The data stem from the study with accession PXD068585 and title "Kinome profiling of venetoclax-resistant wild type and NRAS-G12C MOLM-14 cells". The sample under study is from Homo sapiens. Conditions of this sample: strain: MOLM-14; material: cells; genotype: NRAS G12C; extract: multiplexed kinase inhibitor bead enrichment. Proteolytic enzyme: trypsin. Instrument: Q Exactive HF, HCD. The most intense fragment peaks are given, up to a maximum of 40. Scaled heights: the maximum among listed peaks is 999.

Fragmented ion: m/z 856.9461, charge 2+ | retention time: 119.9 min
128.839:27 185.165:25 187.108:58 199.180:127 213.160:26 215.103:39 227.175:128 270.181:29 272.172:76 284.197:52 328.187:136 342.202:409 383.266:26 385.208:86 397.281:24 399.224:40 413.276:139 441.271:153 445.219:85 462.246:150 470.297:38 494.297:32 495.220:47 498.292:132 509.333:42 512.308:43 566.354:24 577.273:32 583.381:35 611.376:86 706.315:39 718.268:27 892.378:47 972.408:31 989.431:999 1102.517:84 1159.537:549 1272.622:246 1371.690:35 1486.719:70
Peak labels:
185.165,internal VI-CO
187.108,internal DV-CO
199.180,a2
213.160,internal VI
215.103,internal DV
227.175,b2
270.181,internal VIG
272.172,y2
284.197,internal IGL
328.187,internal LDV
342.202,b3
383.266,internal VIGL
385.208,internal DVIG
413.276,a4
441.271,b4
445.219,y3-NH3
462.246,y3
495.220,y8++
577.273,y4
583.381,a6
611.376,b6
706.315,y5
718.268,internal PGEEDW(kyn)
892.378,y7
972.408,y8-NH3
989.431,y8
1102.517,y9
1159.537,y10
1272.622,y11
1371.690,y12
1486.719,y13
Plausible peptides: {"ILDVIGLPGEEDW(kyn)PR": "90%"}
Elemental formula: C77H121N19O25; Theoretical neutral mass: 1711.8781 Da; Error: -0.3 ppm; Intensity explained: 91%; Bond coverage: 11 of 14; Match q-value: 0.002; Order taken from the database: G9-E10, P14-R15